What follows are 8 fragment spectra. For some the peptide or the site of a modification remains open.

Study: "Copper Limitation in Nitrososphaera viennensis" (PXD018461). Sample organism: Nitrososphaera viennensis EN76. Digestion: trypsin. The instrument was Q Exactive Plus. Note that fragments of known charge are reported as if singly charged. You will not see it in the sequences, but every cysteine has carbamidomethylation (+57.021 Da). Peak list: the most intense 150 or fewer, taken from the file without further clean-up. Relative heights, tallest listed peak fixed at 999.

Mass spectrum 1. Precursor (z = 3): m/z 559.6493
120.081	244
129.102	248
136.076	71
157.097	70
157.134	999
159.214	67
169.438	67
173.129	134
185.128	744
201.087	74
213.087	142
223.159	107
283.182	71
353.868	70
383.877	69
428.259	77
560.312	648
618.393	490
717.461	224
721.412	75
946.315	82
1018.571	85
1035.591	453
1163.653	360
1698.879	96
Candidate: LAETVQGNFVTTLRK [probable]
Calculated mass: 1675.9257 Da
Precursor mass error: +0.2 ppm
Explained intensity: 68%
From protein: Putative carbon-nitrogen hydrolase (NVIE_020370, A0A060HI87)
Order taken from the database: L1-A2, E3-V5, G7-F9, T11-K15
Annotated peaks: [(618.393, "y5"), (717.461, "y6"), (1035.591, "y9"), (1163.653, "y10"), (185.128, "b2"), (129.102, "y1-H2O"), (1018.571, "y9-NH3"), (157.134, "a2"), (201.087, "int AE"), (120.081, "F immonium")]

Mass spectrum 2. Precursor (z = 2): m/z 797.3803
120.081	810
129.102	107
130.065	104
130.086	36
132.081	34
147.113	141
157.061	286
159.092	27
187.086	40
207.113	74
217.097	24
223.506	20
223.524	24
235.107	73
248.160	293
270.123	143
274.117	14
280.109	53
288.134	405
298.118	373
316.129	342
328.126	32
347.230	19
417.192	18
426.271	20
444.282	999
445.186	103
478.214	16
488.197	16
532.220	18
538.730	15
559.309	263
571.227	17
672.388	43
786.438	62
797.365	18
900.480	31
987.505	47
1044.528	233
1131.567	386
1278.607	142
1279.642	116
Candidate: EWFSGSNNIDPVTK [confident]
Calculated mass: 1592.7471 Da
Precursor mass error: -0.7 ppm
Explained intensity: 82%
From protein: 2:oxoacid-ferredoxin oxidoreductase, beta subunit (NVIE_029490, A0A060HW13)
Order taken from the database: E1-W2
Annotated peaks: [(147.113, "y1"), (248.160, "y2"), (347.230, "y3"), (444.282, "y4"), (559.309, "y5"), (672.388, "y6"), (786.438, "y7"), (900.480, "y8"), (987.505, "y9"), (1044.528, "y10"), (1131.567, "y11"), (316.129, "b2"), (129.102, "y1-H2O"), (130.086, "y1-NH3"), (426.271, "y4-H2O"), (298.118, "b2-H2O"), (445.186, "b3-H2O"), (532.220, "b4-H2O"), (288.134, "a2"), (207.113, "int FS-CO"), (217.097, "int FS-H2O"), (235.107, "int FS"), (120.081, "F immonium"), (159.092, "W immonium")]

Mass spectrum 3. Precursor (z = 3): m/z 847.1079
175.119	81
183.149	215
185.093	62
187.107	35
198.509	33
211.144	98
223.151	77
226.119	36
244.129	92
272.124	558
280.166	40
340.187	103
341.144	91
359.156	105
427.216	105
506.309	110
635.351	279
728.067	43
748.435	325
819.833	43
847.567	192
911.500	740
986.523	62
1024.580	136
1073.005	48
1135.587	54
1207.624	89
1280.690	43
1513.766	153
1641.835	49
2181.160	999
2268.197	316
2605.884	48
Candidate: DGVSPLESIKDMDKLYIEFALR [probable]
Calculated mass: 2538.3040 Da
Precursor mass error: -0.8 ppm
Explained intensity: 84%
From protein: Roadblock/LAMTOR2 domain-containing protein (NVIE_013800, A0A060HG61)
Order taken from the database: D1-V3, P5-K10, D11-K14, F19-L21
Annotated peaks: [(175.119, "y1"), (506.309, "y4"), (635.351, "y5"), (748.435, "y6"), (911.500, "y7"), (1024.580, "y8"), (1513.766, "y12"), (2181.160, "y18"), (2268.197, "y19"), (272.124, "b3"), (359.156, "b4"), (341.144, "b4-H2O"), (244.129, "a3"), (183.149, "int PL-CO"), (185.093, "int SP"), (187.107, "int VS"), (211.144, "int PL"), (340.187, "int PLE"), (427.216, "int SPLE")]

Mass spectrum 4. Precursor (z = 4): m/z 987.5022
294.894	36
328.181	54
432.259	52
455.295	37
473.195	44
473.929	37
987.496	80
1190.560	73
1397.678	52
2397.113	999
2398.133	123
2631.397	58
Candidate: ELDDILLLDIVQGLPQGEAMDINHQLSERGSDSVAR [possible]
Annotated peaks: [(432.259, "y4"), (2397.113, "y22"), (1397.678, "y26++"), (473.195, "b4"), (1190.560, "y22-NH3++"), (987.496, "p++++"), (2398.133, "y22 isotope")]

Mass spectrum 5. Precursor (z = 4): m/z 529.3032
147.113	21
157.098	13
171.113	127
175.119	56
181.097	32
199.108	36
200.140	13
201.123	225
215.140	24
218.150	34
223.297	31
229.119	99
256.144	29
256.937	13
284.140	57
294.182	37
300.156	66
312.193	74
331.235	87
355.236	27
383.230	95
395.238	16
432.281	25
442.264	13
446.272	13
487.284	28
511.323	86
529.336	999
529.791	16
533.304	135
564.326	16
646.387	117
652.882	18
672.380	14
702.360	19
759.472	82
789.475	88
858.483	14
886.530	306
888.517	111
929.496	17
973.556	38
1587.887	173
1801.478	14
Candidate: VEGIKPWFALSPPKGGFKR [confident]
Calculated mass: 2113.1837 Da
Precursor mass error: +0.0 ppm
Explained intensity: 39%
From protein: Large ribosomal subunit protein uL30 (rpl30p, A0A060HK13)
Order taken from the database: G3-I4, P6-W7, F8-L10, P13-K14, G15-K18
Annotated peaks: [(175.119, "y1"), (564.326, "y5"), (789.475, "y7"), (395.238, "y7++"), (886.530, "y8"), (973.556, "y9"), (487.284, "y9++"), (652.882, "y12++"), (1587.887, "y14"), (858.483, "y15++"), (672.380, "y18+++"), (229.119, "b2"), (201.123, "a2"), (171.113, "int GI"), (256.144, "int PW-CO"), (284.140, "int PW"), (300.156, "int EGI"), (702.360, "int PWFALS")]

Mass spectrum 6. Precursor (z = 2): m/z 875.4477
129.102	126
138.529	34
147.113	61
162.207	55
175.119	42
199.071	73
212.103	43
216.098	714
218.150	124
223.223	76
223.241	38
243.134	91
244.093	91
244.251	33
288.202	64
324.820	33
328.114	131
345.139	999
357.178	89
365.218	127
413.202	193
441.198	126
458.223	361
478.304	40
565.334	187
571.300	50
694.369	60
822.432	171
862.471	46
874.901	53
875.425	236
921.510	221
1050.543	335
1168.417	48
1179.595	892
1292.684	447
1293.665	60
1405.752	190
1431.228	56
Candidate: TNELLEEVQESLFAK [confident]
Calculated mass: 1748.8832 Da
Precursor mass error: -1.4 ppm
Explained intensity: 84%
From protein: Proline--tRNA ligase (proS, A0A060HMU1)
Order taken from the database: T1-N2
Annotated peaks: [(147.113, "y1"), (218.150, "y2"), (365.218, "y3"), (478.304, "y4"), (565.334, "y5"), (694.369, "y6"), (822.432, "y7"), (921.510, "y8"), (1050.543, "y9"), (1179.595, "y10"), (1292.684, "y11"), (1405.752, "y12"), (216.098, "b2"), (345.139, "b3"), (458.223, "b4"), (571.300, "b5"), (129.102, "y1-H2O"), (199.071, "b2-NH3"), (328.114, "b3-NH3"), (441.198, "b4-NH3"), (243.134, "int EL"), (244.093, "int NE"), (357.178, "int NEL")]

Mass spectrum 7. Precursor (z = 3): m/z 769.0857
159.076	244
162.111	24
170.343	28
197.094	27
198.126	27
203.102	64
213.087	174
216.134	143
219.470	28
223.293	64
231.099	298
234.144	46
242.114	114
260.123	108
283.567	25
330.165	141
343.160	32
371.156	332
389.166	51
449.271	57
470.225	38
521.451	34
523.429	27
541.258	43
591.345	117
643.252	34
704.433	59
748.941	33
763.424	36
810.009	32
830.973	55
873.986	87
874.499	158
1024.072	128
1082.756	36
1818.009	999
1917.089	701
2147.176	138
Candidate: SATEVASMILRIDDVIAASKSK [probable]
Calculated mass: 2304.2359 Da
Precursor mass error: -0.3 ppm
Explained intensity: 83%
From protein: Archaeal thermosome (ths5, A0A060HJE7)
Order taken from the database: S1-A2, S7-V15, S19-K20, S21-K22
Annotated peaks: [(234.144, "y2"), (449.271, "y4"), (591.345, "y6"), (704.433, "y7"), (873.986, "y16++"), (1818.009, "y17"), (1917.089, "y18"), (2147.176, "y20"), (159.076, "b2"), (260.123, "b3"), (389.166, "b4"), (216.134, "y2-H2O"), (242.114, "b3-H2O"), (371.156, "b4-H2O"), (470.225, "b5-H2O"), (541.258, "b6-H2O"), (203.102, "int TE-CO"), (213.087, "int TE-H2O"), (231.099, "int TE"), (330.165, "int TEV")]

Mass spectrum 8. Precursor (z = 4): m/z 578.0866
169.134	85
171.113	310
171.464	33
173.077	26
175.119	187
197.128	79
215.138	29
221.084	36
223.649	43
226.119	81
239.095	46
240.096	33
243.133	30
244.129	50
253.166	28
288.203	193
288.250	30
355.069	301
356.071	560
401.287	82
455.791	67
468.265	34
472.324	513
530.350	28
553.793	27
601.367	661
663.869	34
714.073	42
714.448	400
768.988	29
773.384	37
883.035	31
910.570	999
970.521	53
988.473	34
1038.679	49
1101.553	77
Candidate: AVMDKEVKEQIKPVLEAILR [confident]
Calculated mass: 2308.3188 Da
Precursor mass error: -0.7 ppm
Explained intensity: 71%
From protein: Uncharacterized protein (NVIE_010520, A0A060HF58)
Order taken from the database: A1-V2, M3-K5, E6-V7, K8-I11, P13-V14
Annotated peaks: [(175.119, "y1"), (288.203, "y2"), (401.287, "y3"), (472.324, "y4"), (601.367, "y5"), (714.448, "y6"), (910.570, "y8"), (455.791, "y8++"), (1038.679, "y9"), (768.988, "y13++"), (883.035, "y15++"), (171.113, "b2"), (773.384, "b7"), (169.134, "int PV-CO"), (197.128, "int PV"), (215.138, "int LE-CO"), (243.133, "int LE"), (244.129, "int DK")]